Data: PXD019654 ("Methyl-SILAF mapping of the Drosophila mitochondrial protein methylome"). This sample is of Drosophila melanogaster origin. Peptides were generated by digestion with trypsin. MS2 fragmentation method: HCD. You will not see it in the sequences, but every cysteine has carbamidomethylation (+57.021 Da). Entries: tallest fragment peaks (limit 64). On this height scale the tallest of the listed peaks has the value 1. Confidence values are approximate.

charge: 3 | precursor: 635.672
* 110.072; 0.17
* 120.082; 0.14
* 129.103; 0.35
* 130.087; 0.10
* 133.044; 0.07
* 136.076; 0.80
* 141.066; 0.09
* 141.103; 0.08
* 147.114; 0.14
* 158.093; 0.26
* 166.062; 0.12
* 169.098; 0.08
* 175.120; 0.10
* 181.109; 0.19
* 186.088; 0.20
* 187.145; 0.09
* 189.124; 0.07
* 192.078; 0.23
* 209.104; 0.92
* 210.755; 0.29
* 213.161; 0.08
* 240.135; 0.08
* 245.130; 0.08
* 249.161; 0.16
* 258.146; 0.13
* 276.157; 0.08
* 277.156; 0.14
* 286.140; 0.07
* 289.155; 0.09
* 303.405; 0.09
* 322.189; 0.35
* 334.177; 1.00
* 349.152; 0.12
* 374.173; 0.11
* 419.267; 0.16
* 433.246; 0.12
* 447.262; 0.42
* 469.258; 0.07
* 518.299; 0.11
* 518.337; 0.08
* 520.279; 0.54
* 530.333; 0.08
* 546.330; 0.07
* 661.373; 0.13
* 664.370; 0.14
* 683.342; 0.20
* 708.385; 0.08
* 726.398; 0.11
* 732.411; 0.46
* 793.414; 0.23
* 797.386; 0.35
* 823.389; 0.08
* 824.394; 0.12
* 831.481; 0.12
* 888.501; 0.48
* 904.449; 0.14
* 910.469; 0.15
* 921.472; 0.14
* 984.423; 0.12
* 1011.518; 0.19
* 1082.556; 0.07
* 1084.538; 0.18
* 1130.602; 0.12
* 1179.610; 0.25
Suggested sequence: AHIFKEPATINYPFEK
Certainty: firm, 99%
Alternative assignments: none
PTMs: none
Molecular formula: C91H133N21O24
Explained intensity: 44%
Cleavages seen: 12 of 15
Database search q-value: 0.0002
Source protein: NADH dehydrogenase (ubiquinone) 23 kDa subunit (ND-23, Q9VF27)
Taxon: Drosophila melanogaster
Observed mass: 1903.994 Da
Peptide ends: one end was not made by the enzyme
Annotation:
* 110.072; 0.17 (H immonium)
* 120.082; 0.14 (F immonium)
* 129.103; 0.35 (y1-H2O)
* 130.087; 0.10 (y1-NH3)
* 133.044; 0.07 (?)
* 136.076; 0.80 (Y immonium)
* 141.066; 0.09 (?)
* 141.103; 0.08 (?)
* 147.114; 0.14 (y1)
* 158.093; 0.26 (?)
* 166.062; 0.12 (?)
* 169.098; 0.08 (?)
* 175.120; 0.10 (?)
* 181.109; 0.19 (a2)
* 186.088; 0.20 (?)
* 187.145; 0.09 (?)
* 189.124; 0.07 (?)
* 192.078; 0.23 (?)
* 209.104; 0.92 (b2)
* 210.755; 0.29 (?)
* 213.161; 0.08 (?)
* 240.135; 0.08 (?)
* 245.130; 0.08 (?)
* 249.161; 0.16 (?)
* 258.146; 0.13 (y2-H2O)
* 276.157; 0.08 (y2)
* 277.156; 0.14 (?)
* 286.140; 0.07 (?)
* 289.155; 0.09 (?)
* 303.405; 0.09 (?)
* 322.189; 0.35 (b3)
* 334.177; 1.00 (?)
* 349.152; 0.12 (?)
* 374.173; 0.11 (int. PFE)
* 419.267; 0.16 (?)
* 433.246; 0.12 (?)
* 447.262; 0.42 (?)
* 469.258; 0.07 (b4)
* 518.299; 0.11 (int. IFKE)
* 518.337; 0.08 (?)
* 520.279; 0.54 (y4)
* 530.333; 0.08 (?)
* 546.330; 0.07 (?)
* 661.373; 0.13 (?)
* 664.370; 0.14 (?)
* 683.342; 0.20 (y5)
* 708.385; 0.08 (b6-H2O)
* 726.398; 0.11 (b6)
* 732.411; 0.46 (?)
* 793.414; 0.23 (?)
* 797.386; 0.35 (y6)
* 823.389; 0.08 (?)
* 824.394; 0.12 (?)
* 831.481; 0.12 (?)
* 888.501; 0.48 (?)
* 904.449; 0.14 (?)
* 910.469; 0.15 (y7)
* 921.472; 0.14 (?)
* 984.423; 0.12 (?)
* 1011.518; 0.19 (y8)
* 1082.556; 0.07 (y9)
* 1084.538; 0.18 (?)
* 1130.602; 0.12 (?)
* 1179.610; 0.25 (y10)